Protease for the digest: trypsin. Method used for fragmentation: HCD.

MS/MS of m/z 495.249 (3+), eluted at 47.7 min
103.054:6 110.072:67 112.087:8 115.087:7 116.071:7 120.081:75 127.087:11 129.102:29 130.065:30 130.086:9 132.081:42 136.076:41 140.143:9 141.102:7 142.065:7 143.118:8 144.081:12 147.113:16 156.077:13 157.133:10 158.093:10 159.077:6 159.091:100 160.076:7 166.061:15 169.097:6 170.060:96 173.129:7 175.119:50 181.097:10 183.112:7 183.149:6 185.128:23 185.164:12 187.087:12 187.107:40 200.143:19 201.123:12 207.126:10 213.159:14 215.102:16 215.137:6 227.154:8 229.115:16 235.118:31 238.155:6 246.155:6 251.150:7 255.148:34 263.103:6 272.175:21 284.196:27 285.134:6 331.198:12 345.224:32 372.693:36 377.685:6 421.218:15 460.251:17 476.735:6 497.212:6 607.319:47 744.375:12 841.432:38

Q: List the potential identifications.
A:
  WLDVEPHFDVAR (0.99)

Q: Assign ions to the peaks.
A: y1 at 175.119, y2 at 246.155, y3 at 345.224, y4 at 460.251, y5 at 607.319, y6 at 744.375, y6++ at 372.693, y7 at 841.432, y7++ at 421.218, y1-NH3 at 158.093, y8-H2O++ at 476.735, a2 at 272.175, internal DV-CO at 187.107, internal PH-CO at 207.126, internal DV at 215.102, internal PH at 235.118, internal FD at 263.103, internal HF at 285.134, internal PHFD at 497.212, immonium H at 110.072, immonium R-NH3 at 112.087, immonium F at 120.081, immonium W at 159.091

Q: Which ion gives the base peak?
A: It is immonium W at m/z 159.091: the immonium ion of tryptophan.

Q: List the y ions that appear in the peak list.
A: y1, y2, y3, y4, y5, y6 and y7.

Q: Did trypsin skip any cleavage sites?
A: None present.

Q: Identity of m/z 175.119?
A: The identity of the m/z 175.119 peak is y1: the last residue (R), charge 1+.